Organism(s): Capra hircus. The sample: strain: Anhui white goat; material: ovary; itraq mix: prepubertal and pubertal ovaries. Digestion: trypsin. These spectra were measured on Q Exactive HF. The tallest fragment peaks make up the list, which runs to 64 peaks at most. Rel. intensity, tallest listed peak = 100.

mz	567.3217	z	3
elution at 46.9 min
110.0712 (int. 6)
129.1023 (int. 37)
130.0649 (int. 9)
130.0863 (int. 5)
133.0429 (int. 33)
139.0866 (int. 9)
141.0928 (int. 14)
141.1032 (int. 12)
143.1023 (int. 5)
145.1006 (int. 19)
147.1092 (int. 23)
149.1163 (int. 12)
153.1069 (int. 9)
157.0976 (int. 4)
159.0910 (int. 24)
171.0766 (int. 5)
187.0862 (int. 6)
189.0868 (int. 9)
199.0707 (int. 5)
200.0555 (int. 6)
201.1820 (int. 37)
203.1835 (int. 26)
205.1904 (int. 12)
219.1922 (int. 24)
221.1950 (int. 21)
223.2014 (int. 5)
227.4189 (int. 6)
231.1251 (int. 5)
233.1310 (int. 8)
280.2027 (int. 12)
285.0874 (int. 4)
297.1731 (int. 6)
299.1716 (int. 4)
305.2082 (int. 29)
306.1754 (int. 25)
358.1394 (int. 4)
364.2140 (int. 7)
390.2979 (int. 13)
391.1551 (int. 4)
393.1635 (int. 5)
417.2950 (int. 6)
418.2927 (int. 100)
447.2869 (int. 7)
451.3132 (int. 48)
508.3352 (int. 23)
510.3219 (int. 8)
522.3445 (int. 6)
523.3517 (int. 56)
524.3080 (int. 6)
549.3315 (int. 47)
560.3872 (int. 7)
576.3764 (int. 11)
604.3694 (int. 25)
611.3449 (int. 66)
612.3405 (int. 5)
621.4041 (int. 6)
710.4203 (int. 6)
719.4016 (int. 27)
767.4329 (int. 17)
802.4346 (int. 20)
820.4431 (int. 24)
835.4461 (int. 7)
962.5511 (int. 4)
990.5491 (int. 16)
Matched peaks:
  451.3132 y1 +K(itraq8)
  611.3449 y2 +C(cam)
  306.1754 y2++
  767.4329 y4 +GV
  418.2927 b1 +(itraq8)-L
  604.3694 b2 +W
  719.4016 b3 +N(deam)
  820.4431 b4 +T
  990.5491 b6 +LG
  802.4346 b4-H2O
  390.2979 a1
  576.3764 a2
  962.5511 a6
  133.0429 Imm-C(cam)
  159.0910 Imm-W
  305.2082 intact tag
Proposed sequence: (itraq8)-LWN(deam)TLGVC(cam)K(itraq8)
Est. probability: 99%
Formula: C63[13C]14H126N18[15N]2O20S
Monoisotopic mass: 1698.9588 Da
Explained intensity: 46%
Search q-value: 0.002
Observed mass: 1698.943 Da
Stretches of unproven order: none